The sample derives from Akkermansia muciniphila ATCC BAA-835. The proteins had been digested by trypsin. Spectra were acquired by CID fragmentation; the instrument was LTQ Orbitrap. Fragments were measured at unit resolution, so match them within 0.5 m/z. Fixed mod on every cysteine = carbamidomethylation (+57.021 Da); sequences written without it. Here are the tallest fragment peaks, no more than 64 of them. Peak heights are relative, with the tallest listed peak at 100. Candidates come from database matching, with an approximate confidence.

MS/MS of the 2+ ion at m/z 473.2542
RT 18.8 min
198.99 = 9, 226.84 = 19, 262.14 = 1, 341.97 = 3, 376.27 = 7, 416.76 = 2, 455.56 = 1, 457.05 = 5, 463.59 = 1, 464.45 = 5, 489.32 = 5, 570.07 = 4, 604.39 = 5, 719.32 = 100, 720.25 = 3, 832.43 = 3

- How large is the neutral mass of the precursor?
  944.494 Da, the result of (m/z minus 1.00728) times 2.

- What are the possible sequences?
  LIDDLNSR (prob. 99%)

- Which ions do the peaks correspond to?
  262.14: y2 | 376.27: y3 | 489.32: y4 | 604.39: y5 | 719.32: y6 | 832.43: y7 | 226.84: b2 | 341.97: b3 | 457.05: b4 | 570.07: b5 | 198.99: a2 | 464.45: p-18(2+) | 720.25: y6 13C

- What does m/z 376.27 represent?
  m/z 376.27 = y3; the last 3 residues (NSR), charge 1+.